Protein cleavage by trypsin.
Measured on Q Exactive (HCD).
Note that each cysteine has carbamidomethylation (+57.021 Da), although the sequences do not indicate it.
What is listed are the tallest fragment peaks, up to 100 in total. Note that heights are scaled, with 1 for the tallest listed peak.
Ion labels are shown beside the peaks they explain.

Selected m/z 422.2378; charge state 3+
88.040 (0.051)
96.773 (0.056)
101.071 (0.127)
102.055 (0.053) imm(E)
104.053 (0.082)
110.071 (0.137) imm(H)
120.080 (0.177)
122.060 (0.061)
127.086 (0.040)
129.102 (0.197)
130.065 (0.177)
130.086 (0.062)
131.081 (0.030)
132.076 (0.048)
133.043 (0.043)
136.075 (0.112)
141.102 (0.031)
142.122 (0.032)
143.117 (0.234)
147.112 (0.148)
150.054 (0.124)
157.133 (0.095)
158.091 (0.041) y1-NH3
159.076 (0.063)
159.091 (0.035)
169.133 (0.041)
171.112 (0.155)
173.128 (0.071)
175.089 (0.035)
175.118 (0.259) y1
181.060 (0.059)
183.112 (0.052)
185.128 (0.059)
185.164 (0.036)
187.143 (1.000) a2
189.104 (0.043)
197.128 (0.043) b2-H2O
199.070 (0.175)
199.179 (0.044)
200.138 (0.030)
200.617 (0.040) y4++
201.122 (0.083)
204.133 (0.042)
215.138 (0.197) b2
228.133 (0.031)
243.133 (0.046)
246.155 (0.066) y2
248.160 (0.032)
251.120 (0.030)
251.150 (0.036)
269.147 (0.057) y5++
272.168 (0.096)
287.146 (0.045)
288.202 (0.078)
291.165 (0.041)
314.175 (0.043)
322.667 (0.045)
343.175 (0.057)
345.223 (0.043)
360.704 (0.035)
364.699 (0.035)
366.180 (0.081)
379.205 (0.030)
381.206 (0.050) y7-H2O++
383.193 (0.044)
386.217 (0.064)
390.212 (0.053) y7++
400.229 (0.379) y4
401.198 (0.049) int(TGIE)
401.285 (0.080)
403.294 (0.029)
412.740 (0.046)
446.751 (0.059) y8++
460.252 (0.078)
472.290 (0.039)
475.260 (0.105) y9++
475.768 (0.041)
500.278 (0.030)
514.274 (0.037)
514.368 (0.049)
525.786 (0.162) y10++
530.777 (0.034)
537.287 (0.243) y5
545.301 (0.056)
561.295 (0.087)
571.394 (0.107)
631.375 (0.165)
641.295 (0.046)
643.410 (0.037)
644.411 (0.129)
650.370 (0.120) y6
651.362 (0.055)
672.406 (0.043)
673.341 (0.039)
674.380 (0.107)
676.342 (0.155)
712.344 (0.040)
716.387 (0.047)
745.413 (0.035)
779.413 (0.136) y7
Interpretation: TLTGIEIHPGAR - 0.99
Mods: none; Molecular formula: C55H93N17O17; Monoisotopic mass: 1263.6935 Da; Explained intensity: 37%; Cleavages seen: 9 of 11; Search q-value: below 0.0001; Order not shown by the fragments: T1-L2, P9-G10